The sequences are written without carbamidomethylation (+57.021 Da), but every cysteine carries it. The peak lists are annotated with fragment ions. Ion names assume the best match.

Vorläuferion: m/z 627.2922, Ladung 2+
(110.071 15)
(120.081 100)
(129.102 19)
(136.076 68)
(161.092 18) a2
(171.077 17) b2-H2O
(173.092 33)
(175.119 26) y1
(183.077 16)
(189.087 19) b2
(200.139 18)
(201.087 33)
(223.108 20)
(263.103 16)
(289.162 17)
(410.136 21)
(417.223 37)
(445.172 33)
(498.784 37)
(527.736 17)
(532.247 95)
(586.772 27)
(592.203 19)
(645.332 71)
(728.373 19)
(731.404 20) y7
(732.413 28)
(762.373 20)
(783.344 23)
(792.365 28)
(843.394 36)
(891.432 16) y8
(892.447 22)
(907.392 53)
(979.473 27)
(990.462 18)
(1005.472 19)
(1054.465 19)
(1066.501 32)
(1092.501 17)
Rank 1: TSSSCGDLASLR (good)
Mods: only the fixed ones; Elemental formula: C48H84N16O21S; Backbone bonds with an ion: 4 of 11; Neutral mass: 1252.570 Da

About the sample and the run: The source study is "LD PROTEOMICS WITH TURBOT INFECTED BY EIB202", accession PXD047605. Organism(s): Scophthalmus maximus. Protease used: trypsin. Spectra from Q Exactive HF, fragmentation method HCD.